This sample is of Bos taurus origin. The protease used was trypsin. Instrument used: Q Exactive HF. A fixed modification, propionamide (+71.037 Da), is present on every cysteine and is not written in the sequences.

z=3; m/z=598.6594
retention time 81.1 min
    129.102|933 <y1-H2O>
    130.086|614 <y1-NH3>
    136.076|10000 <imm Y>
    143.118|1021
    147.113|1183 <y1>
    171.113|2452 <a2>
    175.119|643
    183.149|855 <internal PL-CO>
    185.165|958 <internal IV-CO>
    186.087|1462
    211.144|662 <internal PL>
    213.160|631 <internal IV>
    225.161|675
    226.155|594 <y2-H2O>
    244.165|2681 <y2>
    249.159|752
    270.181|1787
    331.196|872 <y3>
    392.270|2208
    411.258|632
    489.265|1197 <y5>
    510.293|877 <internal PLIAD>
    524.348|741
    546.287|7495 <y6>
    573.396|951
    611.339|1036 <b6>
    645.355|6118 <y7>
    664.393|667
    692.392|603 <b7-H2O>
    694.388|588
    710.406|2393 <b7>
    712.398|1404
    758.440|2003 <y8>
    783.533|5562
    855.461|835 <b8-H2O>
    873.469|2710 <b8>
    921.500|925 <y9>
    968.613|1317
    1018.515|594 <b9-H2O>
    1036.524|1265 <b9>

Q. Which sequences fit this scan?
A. {"TPLIADVYYIVGGTSPK": "99%"}
Apparently also in the isolation window: VAVLGASGGIGQPLSLLLK (3+, m/z 598.37): b3 270.18, y5 573.40, b9 712.40, y7 783.53, y9 968.61